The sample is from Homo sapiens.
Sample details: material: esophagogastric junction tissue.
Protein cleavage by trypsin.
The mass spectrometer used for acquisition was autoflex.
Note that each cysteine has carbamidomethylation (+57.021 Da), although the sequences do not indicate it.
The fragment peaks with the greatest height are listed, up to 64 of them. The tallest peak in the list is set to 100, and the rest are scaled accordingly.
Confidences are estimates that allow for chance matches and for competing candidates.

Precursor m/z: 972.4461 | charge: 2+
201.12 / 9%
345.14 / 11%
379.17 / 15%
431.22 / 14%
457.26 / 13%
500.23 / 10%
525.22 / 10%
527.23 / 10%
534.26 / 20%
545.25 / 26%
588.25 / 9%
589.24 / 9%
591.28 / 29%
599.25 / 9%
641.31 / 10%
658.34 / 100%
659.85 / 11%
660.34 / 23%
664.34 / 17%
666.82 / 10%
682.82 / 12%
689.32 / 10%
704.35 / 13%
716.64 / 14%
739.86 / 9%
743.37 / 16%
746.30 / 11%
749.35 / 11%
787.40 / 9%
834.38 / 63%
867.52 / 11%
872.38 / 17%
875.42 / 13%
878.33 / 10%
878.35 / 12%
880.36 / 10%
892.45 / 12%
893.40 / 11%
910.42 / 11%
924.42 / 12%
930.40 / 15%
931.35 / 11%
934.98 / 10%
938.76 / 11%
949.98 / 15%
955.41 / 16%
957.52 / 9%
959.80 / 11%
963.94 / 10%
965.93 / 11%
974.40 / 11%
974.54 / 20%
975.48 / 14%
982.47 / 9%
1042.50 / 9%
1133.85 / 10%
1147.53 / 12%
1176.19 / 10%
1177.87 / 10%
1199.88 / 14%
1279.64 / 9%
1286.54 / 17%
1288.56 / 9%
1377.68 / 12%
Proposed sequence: TVTENIFSSMGDAGEMVR, 75%; other, 25%
What each peak is: 658.34 -> b6, 834.38 -> y8, 591.28 -> y5, 545.25 -> b5, 534.26 -> y4, 1286.54 -> y12, 872.38 -> y16(2+), 431.22 -> b4, 875.42 -> b8-NH3, 892.45 -> b8, 345.14 -> internal TEN, 641.31 -> b6-NH3, 963.94 -> prec-NH3(2+), 787.40 -> b7-H2O, 201.12 -> b2